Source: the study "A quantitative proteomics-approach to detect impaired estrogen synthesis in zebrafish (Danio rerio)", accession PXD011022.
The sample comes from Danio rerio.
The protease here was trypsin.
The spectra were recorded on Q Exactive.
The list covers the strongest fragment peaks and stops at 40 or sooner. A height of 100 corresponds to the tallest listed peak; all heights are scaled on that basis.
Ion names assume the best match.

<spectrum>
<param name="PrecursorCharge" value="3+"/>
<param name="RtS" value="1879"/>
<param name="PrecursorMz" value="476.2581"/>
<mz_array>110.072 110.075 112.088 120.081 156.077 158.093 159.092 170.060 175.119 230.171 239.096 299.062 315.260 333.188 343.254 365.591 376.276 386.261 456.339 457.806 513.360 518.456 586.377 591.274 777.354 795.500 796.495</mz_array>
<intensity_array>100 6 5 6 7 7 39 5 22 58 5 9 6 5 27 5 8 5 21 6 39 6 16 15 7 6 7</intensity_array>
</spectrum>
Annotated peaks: y1 +R 175.119 | y3 +SA 333.188 | y5 +EE 591.274 | y6 +W 777.354 | b1 +[+229.1629]-L 343.254 | b2 +L 456.339 | b3 +G 513.360 | y1-NH3 158.093 | a1 315.260 | imm. H 110.072 | imm. R-NH3 112.088 | imm. W 159.092 | whole tag 230.171
Plausible peptides:
1. [+229.1629]-LLGHWEESAR - 99%
Modified residues: a TMT 6/10/11-plex tag on the N-terminus; Calculated monoisotopic mass: 1425.7568 Da; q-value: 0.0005; Organism: Danio rerio; Observed mass: 1425.752 Da; Order not fixed by the main ion series: S8-A9